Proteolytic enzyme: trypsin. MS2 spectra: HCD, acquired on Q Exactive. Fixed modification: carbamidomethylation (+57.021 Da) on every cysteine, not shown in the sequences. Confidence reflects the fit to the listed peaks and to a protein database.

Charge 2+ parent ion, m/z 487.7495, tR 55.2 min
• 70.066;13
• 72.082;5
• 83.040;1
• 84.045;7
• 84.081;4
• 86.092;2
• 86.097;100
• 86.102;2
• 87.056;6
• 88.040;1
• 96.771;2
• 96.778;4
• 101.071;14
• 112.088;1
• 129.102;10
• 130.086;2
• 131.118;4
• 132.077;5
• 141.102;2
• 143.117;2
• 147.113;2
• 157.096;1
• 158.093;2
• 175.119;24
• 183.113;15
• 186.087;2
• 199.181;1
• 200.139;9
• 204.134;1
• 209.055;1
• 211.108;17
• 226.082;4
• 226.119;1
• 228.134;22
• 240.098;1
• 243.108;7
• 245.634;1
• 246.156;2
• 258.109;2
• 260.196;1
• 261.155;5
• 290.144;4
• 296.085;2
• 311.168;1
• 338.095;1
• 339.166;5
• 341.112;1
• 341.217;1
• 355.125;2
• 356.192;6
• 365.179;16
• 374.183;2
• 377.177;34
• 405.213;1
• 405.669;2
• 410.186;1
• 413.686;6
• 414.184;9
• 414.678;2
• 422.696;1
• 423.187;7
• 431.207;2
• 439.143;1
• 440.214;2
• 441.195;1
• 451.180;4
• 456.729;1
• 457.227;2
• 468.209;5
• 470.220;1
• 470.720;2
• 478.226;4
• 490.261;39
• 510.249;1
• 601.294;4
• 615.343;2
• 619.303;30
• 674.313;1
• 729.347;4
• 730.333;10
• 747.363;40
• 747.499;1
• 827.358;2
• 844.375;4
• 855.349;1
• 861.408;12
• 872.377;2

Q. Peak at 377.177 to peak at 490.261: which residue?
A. The separation is 113.084, consistent with leucine or isoleucine (L/I) at residue mass 113.084.

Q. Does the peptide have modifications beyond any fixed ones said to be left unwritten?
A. No, there is none to report.

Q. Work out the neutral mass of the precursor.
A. Multiplying (m/z − 1.00728) by 2 gives a neutral mass of 973.484 Da.

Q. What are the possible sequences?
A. {"LNQELSDR": 0.99}

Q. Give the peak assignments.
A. 84.045 [imm. E-H2O], 86.097 [imm. L/I], 87.056 [imm. N], 88.040 [imm. D], 101.071 [imm. Q], 112.088 [imm. R-NH3], 158.093 [y1-NH3+], 175.119 [y1+], 200.139 [a2+], 211.108 [b2-NH3+], 228.134 [b2+], 240.098 [internal QE-H2O], 243.108 [internal NQ], 245.634 [y4++], 258.109 [internal QE], 290.144 [y2+], 339.166 [b3-NH3+], 356.192 [b3+], 365.179 [y6-H2O++], 374.183 [y6++], 377.177 [y3+], 422.696 [y7-NH3++], 431.207 [y7++], 468.209 [b4-NH3+], 490.261 [y4+], 601.294 [y5-H2O+], 619.303 [y5+], 729.347 [y6-H2O+], 730.333 [y6-NH3+], 747.363 [y6+], 844.375 [y7-NH3+], 861.408 [y7+]

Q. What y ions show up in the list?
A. y1, y2, y3, y4, y5, y6 and y7.

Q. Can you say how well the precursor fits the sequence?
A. Theoretical m/z = 487.7487, thus error = +1.6 ppm.